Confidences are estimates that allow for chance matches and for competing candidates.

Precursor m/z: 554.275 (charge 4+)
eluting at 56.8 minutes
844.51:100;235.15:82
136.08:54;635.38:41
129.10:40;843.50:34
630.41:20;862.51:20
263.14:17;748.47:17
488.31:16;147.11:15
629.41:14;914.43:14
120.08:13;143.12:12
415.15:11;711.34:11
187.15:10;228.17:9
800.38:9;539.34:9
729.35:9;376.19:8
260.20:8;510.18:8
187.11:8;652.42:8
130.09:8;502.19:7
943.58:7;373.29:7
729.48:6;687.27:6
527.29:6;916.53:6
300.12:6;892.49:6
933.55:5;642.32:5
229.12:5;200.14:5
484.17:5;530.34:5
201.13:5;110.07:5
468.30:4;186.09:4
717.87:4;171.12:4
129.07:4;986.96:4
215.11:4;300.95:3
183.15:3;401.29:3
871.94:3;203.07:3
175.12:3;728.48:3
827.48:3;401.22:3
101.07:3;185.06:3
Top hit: AGLDDFDTHNFDDVIAHAIK
Probability correct: 90%
Molecular formula: C98H144N26O33
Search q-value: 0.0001
Protein match: Pyrroline-5-carboxylate reductase (proC, A0ABP2B7U2)
Location: 228-247
Protein's organism: Leuconostoc gasicomitatum
Assignments: 129.10 (y1-H2O) | 147.11 (y1) | 120.08 (Imm-F) | 539.34 (y5) | 260.20 (y2) | 652.42 (y6) | 130.09 (y1-NH3) | 110.07 (Imm-H) | 468.30 (y4) | 129.07 (b2) | 871.94 (y15^2) | 101.07 (a2)
Probably co-isolated: YVNVVELLR, charge 2, m/z 552.83; its peaks: 175.12 (y1) | 263.14 (b2) | 401.29 (y3) | 530.34 (y4) | 629.41 (y5) | 728.48 (y6)

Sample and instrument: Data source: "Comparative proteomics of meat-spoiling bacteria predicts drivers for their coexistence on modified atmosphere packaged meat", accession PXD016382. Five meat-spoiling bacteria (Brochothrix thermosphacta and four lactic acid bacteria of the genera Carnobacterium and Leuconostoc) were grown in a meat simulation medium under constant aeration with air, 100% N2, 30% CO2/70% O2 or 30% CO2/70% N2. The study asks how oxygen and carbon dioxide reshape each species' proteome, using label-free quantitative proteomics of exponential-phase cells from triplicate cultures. Sample conditions: material: bacterial cells; medium: meat simulation medium; time: exponential growth phase. Digestion enzyme: trypsin. Note that the data were acquired on Q Exactive HF-X with HCD fragmentation.